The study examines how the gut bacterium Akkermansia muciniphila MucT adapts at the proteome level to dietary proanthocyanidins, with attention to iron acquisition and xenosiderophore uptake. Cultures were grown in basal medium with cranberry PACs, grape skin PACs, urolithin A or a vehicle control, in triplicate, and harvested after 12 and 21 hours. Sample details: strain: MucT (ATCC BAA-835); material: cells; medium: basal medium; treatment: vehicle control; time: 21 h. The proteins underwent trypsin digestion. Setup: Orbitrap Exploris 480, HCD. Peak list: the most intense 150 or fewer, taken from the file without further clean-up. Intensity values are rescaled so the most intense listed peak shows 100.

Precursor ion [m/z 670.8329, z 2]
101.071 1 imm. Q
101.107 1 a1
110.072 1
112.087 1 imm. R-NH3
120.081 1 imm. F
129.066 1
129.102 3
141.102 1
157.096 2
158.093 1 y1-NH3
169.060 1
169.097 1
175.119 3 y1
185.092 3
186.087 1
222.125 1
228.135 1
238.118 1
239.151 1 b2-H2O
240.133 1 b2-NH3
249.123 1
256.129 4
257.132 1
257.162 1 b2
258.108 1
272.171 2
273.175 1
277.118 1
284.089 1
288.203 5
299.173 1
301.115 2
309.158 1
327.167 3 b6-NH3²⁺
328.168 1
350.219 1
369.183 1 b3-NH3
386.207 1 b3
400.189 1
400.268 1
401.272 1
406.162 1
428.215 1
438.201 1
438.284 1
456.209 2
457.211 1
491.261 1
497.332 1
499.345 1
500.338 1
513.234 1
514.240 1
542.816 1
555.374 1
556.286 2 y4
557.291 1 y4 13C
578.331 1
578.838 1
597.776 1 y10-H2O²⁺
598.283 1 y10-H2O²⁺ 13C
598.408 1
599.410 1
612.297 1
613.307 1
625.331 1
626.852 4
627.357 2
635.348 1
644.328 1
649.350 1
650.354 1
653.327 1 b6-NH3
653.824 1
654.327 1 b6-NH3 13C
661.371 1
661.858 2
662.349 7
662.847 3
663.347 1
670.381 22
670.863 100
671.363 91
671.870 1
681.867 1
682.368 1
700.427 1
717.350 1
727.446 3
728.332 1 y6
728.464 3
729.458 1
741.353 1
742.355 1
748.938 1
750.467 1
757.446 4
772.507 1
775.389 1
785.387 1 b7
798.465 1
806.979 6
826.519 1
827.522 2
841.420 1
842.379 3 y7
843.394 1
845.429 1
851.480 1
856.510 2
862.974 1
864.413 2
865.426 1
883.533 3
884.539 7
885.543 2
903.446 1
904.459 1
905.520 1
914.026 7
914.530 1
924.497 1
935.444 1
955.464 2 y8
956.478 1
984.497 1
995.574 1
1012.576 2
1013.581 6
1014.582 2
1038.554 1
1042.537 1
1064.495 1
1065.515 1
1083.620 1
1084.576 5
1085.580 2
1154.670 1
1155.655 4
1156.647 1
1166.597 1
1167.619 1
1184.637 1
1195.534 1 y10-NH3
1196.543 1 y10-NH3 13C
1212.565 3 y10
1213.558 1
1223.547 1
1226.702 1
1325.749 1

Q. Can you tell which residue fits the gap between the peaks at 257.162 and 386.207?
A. The gap amounts to 129.045; the matching residue is glutamate (E) at residue mass 129.043.

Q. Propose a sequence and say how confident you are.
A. KQELNGDFFSR - 99%